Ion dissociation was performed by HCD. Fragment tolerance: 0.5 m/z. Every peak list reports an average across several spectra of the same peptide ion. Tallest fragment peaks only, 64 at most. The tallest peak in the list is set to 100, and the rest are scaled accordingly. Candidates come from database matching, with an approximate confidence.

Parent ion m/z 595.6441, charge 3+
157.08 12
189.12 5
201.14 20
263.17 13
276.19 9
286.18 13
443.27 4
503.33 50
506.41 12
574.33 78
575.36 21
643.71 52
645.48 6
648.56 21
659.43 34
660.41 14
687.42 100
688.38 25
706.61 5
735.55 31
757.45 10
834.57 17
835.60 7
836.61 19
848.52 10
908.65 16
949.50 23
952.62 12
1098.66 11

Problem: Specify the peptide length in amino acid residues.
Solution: Its length is 17 residues.

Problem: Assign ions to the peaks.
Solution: 506.41 is y4; 648.56 is y6 +AA; 735.55 is y7 +S; 836.61 is y8 +T; 1098.66 is y10 +FD; 503.33 is b5; 574.33 is b6 +A; 687.42 is b7 +L; 834.57 is b8 +F; 949.50 is b9 +D; 276.19 is y2-H2O; 659.43 is a7; 575.36 is b6 isotope; 688.38 is b7 isotope; 835.60 is b8 isotope

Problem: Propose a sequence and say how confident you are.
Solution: {"RSSGDALFDTSAALVFK": "99%"}

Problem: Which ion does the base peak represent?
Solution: The peak at m/z 687.42 belongs to b7, i.e. the first 7 residues (RSSGDAL), charge 1+.

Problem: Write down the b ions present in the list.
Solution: b5, b6, b7, b8 and b9.